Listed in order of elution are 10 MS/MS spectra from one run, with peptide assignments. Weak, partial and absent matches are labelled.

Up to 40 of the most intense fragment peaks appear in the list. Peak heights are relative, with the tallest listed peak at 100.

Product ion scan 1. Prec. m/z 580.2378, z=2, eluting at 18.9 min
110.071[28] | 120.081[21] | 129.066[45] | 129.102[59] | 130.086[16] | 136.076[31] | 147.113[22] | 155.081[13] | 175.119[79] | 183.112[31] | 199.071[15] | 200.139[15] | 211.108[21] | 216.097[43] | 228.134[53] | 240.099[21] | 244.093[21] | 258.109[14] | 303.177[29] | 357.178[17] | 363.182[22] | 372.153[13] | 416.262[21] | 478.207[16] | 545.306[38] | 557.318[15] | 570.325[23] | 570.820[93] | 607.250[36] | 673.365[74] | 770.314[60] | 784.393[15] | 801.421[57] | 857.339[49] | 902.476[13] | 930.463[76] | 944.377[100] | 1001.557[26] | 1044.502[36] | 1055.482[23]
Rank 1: TNSSYEDMGR [99%]
Molecular formula: C45H70N14O20S; Error: -0.1 ppm; Share of listed intensity explained: 33%; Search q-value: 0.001
Marked peaks: 136.076 imm Y, 175.119 y1, 199.071 b2-17, 216.097 b2, 363.182 y3, 372.153 b4-18, 478.207 y4, 607.250 y5, 770.314 y6, 857.339 y7, 944.377 y8

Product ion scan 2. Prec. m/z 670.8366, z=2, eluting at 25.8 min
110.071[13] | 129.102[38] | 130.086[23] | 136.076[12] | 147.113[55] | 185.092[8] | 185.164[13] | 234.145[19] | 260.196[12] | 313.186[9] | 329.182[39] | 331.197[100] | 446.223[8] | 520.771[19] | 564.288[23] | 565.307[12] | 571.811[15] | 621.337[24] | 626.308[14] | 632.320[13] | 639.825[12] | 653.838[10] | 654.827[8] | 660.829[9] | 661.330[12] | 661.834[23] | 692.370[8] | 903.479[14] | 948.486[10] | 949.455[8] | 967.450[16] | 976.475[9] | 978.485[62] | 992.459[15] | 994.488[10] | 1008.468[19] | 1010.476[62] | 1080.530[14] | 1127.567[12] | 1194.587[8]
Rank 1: IWYESLTDPSK via the M+2 peak [65%]
Marked peaks: 129.102 y1-18, 130.086 y1-17, 136.076 imm Y, 147.113 y1, 234.145 y2, 313.186 y3-18, 331.197 y3, 446.223 y4, 660.829 p-18^2, 661.330 p-18^2+i, 661.834 p-18^2+2i, 1008.468 b8

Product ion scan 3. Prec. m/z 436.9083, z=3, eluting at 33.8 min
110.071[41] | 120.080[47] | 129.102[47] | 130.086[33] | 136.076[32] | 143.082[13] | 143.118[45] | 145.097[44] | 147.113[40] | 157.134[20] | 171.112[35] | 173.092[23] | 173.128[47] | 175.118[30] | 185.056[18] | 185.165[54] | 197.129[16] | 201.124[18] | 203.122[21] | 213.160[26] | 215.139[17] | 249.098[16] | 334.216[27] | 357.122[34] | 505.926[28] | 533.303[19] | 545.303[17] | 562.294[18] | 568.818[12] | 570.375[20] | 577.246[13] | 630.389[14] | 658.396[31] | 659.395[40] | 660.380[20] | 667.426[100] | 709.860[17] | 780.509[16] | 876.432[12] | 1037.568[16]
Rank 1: TAVC[+57.0215]D[-18.0106]IPPRGLK [90%]
Molecular formula: C57H97N17O16S; Error: +0.8 ppm; Share of listed intensity explained: 36%; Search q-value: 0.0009
Marked peaks: 129.102 y1-18, 130.086 y1-17, 145.097 a2, 147.113 y1, 173.092 b2, 334.216 y6^2, 357.122 int VC[+57.0215]D[-18.0106], 568.818 y10^2, 570.375 y5, 667.426 y6, 780.509 y7, 1037.568 y9

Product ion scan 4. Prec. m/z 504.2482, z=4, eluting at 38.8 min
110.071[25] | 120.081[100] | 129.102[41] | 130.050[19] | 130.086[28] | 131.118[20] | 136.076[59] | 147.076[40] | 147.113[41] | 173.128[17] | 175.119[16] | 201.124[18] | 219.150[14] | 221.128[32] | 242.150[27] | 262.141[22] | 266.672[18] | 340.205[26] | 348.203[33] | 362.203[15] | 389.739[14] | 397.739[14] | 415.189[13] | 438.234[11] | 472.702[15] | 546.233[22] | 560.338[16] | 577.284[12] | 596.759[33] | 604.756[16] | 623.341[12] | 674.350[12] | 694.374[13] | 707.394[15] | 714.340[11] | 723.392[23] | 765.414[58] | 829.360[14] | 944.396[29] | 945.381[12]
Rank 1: unidentified

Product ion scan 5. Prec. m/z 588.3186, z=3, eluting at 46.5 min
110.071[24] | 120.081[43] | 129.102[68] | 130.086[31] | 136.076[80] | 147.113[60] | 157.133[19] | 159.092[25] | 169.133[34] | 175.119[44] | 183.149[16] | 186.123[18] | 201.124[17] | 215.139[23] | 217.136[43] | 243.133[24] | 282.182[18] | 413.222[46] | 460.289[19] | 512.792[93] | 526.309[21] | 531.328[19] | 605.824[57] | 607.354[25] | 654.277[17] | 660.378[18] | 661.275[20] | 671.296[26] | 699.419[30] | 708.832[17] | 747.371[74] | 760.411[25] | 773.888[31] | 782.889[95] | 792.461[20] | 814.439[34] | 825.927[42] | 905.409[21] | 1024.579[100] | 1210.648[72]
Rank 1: unassigned

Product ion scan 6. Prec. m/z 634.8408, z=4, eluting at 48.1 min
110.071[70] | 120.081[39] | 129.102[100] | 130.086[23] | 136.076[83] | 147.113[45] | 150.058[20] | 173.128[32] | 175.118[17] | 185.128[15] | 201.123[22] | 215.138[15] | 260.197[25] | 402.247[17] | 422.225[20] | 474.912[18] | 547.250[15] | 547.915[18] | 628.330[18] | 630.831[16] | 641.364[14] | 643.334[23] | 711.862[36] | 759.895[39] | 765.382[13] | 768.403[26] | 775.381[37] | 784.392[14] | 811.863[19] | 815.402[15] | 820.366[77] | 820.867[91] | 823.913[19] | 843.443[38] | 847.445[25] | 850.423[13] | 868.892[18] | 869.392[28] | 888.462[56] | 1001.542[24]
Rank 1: ILDRCSSILLHGKEQPLDEELK [90%]
Molecular formula: C110H186N30O36S; Error: -1.0 ppm; Share of listed intensity explained: 53%; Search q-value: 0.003
Marked peaks: 110.071 imm H, 129.102 y1-18, 130.086 y1-17, 147.113 y1, 173.128 int SI-28, 201.123 int SI, 260.197 y2, 422.225 y7^2, 474.912 y12^3, 643.334 y11^2, 711.862 y12^2, 759.895 y13-17^2, 768.403 y13^2, 775.381 b7, 843.443 y7, 847.445 b15^2, 888.462 b8, 1001.542 b9

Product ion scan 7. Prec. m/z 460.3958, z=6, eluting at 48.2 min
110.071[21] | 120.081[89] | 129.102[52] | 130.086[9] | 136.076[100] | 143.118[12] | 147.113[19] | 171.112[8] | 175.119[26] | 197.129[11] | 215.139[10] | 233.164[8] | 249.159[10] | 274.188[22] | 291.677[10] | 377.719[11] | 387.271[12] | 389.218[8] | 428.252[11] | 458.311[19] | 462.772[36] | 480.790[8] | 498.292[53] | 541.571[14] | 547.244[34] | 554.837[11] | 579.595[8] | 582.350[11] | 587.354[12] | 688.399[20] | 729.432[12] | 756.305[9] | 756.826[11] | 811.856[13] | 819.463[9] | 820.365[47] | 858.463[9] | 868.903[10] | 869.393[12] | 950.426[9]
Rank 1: KGYFEDRRPSANCDPYAVTEAIVR [90%]
Molecular formula: C120H185N35O38S; Error: -1.1 ppm; Share of listed intensity explained: 54%; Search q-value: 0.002
Marked peaks: 120.081 imm F, 136.076 imm Y, 143.118 int AV-28, 171.112 int AV, 175.119 y1, 274.188 y2, 387.271 y3, 458.311 y4, 547.244 b14^3, 579.595 b15^3, 587.354 y5, 688.399 y6, 811.856 b14-17^2, 820.365 b14^2, 868.903 b15^2, 950.426 b16^2

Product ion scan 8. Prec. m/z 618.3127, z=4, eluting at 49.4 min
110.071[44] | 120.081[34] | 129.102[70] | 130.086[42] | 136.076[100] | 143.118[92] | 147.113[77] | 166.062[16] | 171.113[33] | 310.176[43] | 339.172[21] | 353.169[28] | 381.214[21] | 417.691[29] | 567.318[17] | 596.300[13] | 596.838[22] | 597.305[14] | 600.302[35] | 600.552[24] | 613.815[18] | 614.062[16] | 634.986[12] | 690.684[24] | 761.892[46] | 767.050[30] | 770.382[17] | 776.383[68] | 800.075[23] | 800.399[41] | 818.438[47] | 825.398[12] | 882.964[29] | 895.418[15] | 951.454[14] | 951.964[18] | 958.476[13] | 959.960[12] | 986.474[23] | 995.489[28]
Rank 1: AVTEQ[-17.0265]GHELSNEERNLLSVAYK [70%]
Marked peaks: 110.071 imm H, 129.102 y1-18, 130.086 y1-17, 136.076 imm Y, 143.118 a2, 147.113 y1, 171.113 b2, 310.176 y2, 381.214 y3, 567.318 y5, 596.838 y10^2, 600.552 y21^4, 613.815 p-18^4, 614.062 p-18^4+i, 690.684 y18^3, 761.892 y13^2, 800.399 y21^3, 818.438 y14^2, 882.964 y15^2

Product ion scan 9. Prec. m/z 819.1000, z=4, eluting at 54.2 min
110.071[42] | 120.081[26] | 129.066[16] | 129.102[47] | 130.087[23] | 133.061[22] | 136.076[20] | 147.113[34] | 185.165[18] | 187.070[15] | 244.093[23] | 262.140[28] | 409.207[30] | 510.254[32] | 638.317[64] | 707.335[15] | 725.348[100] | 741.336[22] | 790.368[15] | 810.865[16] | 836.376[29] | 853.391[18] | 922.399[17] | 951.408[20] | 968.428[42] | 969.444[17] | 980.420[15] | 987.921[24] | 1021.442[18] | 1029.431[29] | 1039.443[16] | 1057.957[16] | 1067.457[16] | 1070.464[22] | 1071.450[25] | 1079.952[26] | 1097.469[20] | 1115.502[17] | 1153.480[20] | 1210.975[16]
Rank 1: M[+15.9949]TVAHMW[+31.9898]FDNQIHEADTTEDQSGATFDK [15%]; alternatively M[+15.9949]TVAHM[+31.9898]WFDNQIHEADTTEDQSGATFDK [10%]; alternatively MTVAHM[+31.9898]W[+15.9949]FDNQIHEADTTEDQSGATFDK [5%]
The site of the modification is ambiguous.
Marked peaks (top candidate): 110.071 imm H, 120.081 imm F, 129.066 int GA, 129.102 y1-18, 130.087 y1-17, 147.113 y1, 187.070 int AD, 244.093 int DQ, 262.140 y2, 409.207 y3, 510.254 y4, 638.317 y6, 707.335 y7-18, 725.348 y7, 836.376 y8-17, 853.391 y8, 951.408 y9-17, 968.428 y9, 987.921 b16^2, 1029.431 b17-18^2, 1079.952 b18-18^2, 1097.469 y10, 1153.480 b19^2, 1210.975 b20^2

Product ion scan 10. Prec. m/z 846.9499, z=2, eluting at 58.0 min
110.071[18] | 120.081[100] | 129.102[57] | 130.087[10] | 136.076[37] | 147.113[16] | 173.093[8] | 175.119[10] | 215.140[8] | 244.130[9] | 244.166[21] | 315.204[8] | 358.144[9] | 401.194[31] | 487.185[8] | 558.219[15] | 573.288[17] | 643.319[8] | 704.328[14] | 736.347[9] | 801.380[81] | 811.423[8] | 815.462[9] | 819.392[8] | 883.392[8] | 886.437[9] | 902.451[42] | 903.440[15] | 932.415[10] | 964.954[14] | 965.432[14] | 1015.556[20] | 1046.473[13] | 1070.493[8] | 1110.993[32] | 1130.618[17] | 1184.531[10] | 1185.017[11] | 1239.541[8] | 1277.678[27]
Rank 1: ATGSVFDISNLDRLGK [85%]
Molecular formula: C73H121N21O25; Error: +0.6 ppm; Share of listed intensity explained: 34%; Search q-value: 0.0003
Marked peaks: 120.081 imm F, 129.102 y1-18, 130.087 y1-17, 147.113 y1, 173.093 b2, 244.130 int GSV, 811.423 y15^2, 815.462 y7, 1130.618 y10, 1277.678 y11

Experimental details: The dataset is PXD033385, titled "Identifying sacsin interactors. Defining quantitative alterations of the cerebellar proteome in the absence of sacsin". Species listed for the study: Homo sapiens and Mus musculus. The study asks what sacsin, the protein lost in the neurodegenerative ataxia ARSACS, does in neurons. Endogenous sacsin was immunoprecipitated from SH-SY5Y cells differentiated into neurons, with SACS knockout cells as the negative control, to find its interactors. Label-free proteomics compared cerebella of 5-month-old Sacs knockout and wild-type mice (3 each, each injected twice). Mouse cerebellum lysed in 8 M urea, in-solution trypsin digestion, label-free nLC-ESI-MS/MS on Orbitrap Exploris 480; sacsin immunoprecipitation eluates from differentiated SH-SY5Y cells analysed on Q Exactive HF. Conditions of this sample: strain: C57BL/6; material: cerebellum; genotype: Sacs knockout; extract: whole tissue lysate (8 M urea); method: Orbitrap Exploris 480. The peptides come from proteins digested with trypsin. The data were collected using HCD fragmentation.